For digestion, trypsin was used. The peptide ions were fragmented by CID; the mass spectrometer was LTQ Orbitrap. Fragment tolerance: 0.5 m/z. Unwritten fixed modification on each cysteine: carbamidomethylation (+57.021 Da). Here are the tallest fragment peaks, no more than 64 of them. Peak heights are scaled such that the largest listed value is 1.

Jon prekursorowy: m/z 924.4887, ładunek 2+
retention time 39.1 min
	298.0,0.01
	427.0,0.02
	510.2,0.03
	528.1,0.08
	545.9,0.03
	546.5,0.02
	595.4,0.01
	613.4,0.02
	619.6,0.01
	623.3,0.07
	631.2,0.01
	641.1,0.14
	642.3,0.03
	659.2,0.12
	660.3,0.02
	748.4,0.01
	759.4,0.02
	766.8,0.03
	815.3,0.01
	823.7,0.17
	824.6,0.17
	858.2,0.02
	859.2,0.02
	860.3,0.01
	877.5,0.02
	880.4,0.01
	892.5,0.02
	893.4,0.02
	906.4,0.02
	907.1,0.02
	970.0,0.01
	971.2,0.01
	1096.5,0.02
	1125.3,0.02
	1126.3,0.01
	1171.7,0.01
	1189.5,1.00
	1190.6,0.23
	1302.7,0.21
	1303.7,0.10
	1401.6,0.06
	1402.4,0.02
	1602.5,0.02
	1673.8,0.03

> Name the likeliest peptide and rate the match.
1. TTIMVIPTNEELM(ox)IAR	99%

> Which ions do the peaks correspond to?
y10 1189.5
y11 1302.7
y12 1401.6
y13²⁺ 766.8
y14²⁺ 823.7
b6 659.2
b15 1673.8
b5-H2O 528.1
b6-H2O 641.1
b6+i 660.3
y10+i 1190.6
y11+i 1303.7

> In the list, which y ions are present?
y10, y11, y12, y13 and y14.

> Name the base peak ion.
m/z 1189.5 is labelled y10, which refers to the last 10 residues (PTNEELMIAR), charge 1+.